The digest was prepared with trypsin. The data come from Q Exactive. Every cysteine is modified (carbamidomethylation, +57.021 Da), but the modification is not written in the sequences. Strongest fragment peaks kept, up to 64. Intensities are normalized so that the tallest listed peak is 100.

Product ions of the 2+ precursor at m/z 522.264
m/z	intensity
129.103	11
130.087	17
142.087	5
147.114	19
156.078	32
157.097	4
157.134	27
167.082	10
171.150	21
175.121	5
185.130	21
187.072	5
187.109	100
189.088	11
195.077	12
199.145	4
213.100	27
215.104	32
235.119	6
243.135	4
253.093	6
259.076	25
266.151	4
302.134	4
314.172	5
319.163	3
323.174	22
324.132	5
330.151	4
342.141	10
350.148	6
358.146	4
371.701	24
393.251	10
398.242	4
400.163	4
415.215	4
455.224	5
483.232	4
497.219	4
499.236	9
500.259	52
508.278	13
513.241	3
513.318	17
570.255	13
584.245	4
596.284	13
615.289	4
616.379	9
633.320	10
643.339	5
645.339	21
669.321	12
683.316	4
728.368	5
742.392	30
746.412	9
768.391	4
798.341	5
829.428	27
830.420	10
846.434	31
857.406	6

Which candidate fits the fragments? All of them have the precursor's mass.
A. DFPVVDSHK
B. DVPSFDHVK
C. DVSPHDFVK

The answer is C. The b and y ion matches total 1 for A, 7 for B and 12 for C.

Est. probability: 0.99
Marked peaks: a2 = 187.109, b2 = 215.104, y6 = 742.392, y7 = 829.428, y6^2 = 371.701, y5^2 = 323.174, y5 = 645.339, y1 = 147.114, y1-NH3 = 130.087, y4 = 508.278, internal PHDFV = 596.284, y1-H2O = 129.103, y3 = 393.251, internal HDFV = 499.236, internal PHD = 350.148, y5-H2O^2 = 314.172, b7 = 798.341, internal HDF = 400.163, b3 = 302.134, y7^2 = 415.215, internal PHDF = 497.219